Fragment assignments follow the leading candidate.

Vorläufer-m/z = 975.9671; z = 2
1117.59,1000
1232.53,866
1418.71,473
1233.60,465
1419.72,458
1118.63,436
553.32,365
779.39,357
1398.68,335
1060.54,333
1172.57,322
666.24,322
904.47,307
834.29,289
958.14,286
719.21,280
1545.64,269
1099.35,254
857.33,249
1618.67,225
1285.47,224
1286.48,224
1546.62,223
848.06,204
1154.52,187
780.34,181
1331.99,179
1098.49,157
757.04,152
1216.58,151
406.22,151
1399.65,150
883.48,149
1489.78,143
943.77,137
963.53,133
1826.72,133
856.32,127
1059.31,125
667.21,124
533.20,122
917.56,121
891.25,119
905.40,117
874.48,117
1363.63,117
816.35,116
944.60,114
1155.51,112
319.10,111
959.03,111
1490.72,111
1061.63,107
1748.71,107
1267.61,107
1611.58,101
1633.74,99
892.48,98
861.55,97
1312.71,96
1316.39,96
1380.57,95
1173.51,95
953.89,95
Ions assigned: 319.10 is y3 +N[Deamidated]GK, 406.22 is y4 +S, 553.32 is y5 +F, 666.24 is y6 +L, 779.39 is y7 +L, 892.48 is y8 +L, 963.53 is y9 +A, 1060.54 is y10 +P, 1117.59 is y11 +G, 1232.53 is y12 +D, 1418.71 is y13 +W, 1489.78 is y14 +A, 1618.67 is y15 +E, 883.48 is y16++ +M[Oxidation], 533.20 is b5, 719.21 is b6 +W, 834.29 is b7 +D, 891.25 is b8 +G, 1059.31 is b10 +PA, 1172.57 is b11 +L, 1285.47 is b12 +L, 1398.68 is b13 +L, 1545.64 is b14 +F, 816.35 is b7-H2O, 1154.52 is b11-H2O, 1267.61 is b12-H2O, 1380.57 is b13-H2O, 874.48 is y8-H2O or y16-H2O++, 667.21 is y6 iso1, 780.34 is y7 iso1, 1061.63 is y10 iso1, 1118.63 is y11 iso1, 1155.51 is b11-H2O iso1, 1173.51 is b11 iso1, 1233.60 is y12 iso1, 1286.48 is b12 iso1, 1399.65 is b13 iso1, 1419.72 is y13 iso1, 1490.72 is y14 iso1, 1546.62 is b14 iso1
Match: GQM[Oxidation]EAWDGPALLLFSN[Deamidated]GK
How sure: 95%
Calculated mass: 1949.9193 Da
Precursor error: +0.2 ppm
Observed mass: 1949.920 Da

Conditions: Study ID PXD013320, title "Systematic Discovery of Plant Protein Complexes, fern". This one is from Ceratopteris richardii. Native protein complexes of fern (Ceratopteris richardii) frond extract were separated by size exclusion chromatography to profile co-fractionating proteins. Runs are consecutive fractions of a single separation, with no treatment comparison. Experimental condition: run type: fraction series; material: frond extract; extract: native extract, size exclusion chromatography. Proteolysis was carried out with trypsin. Instrument = Orbitrap Fusion. Low-resolution MS/MS; allow 0.5 m/z on fragment masses.